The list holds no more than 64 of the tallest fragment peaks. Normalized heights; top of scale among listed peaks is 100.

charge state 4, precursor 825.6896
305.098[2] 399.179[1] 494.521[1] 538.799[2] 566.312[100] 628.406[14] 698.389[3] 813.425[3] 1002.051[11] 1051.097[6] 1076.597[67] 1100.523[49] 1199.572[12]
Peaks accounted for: 628.41 is y(6) | 1076.60 is y(10) | 538.80 is y(10)^2 | 1051.10 is y(19)^2 | 1100.52 is b(11) | 1199.57 is b(12)
Assignment: VPDLSDLSSADVVSLLQYHAIPSYTPIGTLK
Chance of being right: 60%
Next best: none of these (confidence 40%)
Measured neutral mass: 3298.729 Da

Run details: The protease used was trypsin. The data come from Q Exactive.